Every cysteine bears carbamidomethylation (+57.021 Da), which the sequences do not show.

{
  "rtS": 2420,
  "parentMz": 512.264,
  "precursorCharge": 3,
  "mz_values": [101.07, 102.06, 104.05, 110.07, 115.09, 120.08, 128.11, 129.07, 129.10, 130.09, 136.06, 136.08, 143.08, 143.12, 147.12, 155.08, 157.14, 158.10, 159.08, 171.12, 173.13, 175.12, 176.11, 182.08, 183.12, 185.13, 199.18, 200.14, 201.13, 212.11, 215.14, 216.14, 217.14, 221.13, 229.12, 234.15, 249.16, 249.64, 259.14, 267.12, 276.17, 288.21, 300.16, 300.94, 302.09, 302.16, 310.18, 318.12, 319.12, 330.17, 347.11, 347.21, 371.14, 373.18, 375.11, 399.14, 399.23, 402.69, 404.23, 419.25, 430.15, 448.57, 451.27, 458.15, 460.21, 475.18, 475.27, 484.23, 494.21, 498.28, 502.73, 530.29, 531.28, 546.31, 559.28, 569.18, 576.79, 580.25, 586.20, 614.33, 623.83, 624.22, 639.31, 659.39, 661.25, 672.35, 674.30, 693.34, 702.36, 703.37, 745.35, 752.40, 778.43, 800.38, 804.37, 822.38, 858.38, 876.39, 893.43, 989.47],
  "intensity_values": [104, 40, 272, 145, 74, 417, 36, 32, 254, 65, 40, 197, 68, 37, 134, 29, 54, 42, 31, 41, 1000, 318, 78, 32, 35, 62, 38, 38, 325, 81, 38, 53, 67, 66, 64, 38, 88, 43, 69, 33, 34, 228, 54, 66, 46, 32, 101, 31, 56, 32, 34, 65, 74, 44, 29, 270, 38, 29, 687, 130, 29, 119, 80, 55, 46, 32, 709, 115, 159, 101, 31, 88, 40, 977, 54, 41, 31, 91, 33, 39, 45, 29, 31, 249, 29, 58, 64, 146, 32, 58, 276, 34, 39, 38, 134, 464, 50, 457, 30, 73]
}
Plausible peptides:
1. SKEDVDAMIAAGATR (99%)
Modifications: none
Share of listed intensity explained: 39%
Backbone bonds with an ion: 12 of 14
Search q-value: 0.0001
Observed mass: 1533.770 Da
Order taken from the database: S1-K2, E3-D4
Annotated peaks: y6 546.31; y5 475.27; y4 404.23; b8 876.39; y1 175.12; b7 745.35; immonium M 104.05; y7 659.39; b9 989.47; y2-17 259.14; y3 347.21; b6 674.30; b5 559.28; b2 216.14; b8-18 858.38; b4 460.21; b7^2 373.18; y1-17 158.10; immonium E 102.06; y2 276.17; DAM internal 318.12

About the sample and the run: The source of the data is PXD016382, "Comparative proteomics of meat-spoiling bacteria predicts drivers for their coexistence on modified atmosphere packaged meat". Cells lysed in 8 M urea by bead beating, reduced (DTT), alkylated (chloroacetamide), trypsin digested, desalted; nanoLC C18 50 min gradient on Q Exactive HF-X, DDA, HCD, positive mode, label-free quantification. Sample conditions: material: bacterial cells; medium: meat simulation medium; time: exponential growth phase. Peptides were produced with trypsin as the protease. Note that the data were acquired on Q Exactive HF-X with HCD fragmentation.